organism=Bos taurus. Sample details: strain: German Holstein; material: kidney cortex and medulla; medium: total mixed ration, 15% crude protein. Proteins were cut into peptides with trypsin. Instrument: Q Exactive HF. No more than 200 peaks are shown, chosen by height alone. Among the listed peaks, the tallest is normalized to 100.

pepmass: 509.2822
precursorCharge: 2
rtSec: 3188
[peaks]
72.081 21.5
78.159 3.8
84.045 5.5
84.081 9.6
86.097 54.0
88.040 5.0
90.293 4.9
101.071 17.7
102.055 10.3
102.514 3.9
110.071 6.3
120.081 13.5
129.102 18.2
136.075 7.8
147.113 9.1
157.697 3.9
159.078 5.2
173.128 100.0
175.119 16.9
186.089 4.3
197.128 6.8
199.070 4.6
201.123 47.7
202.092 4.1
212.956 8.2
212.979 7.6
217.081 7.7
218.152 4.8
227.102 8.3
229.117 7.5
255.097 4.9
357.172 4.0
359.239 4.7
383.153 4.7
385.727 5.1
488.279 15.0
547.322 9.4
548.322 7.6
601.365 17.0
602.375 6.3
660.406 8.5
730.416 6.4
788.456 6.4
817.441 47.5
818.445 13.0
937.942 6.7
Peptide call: SLSELEALR
Assignment confidence: 99%
Alternatives: none
Calculated mass: 1016.5502 Da | Mass error: -0.4 ppm | Backbone bonds with an ion: 6 of 8 | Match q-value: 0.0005 | Source protein: Oxysterol-binding protein (OSBP, E1BPW1) | Protein positions: 240-248 | Species: Bos taurus | Observed mass: 1016.550 Da | Residues the ladder does not order: S1-L2, A7-L8
What each peak is:
84.045 → imm(E-H2O)
86.097 → imm(L/I)
102.055 → imm(E)
173.128 → a2
175.119 → y1
199.070 → internal SE-H2O
201.123 → b2
217.081 → internal SE
359.239 → y3
488.279 → y4
601.365 → y5
730.416 → y6
817.441 → y7
818.445 → y7 isotope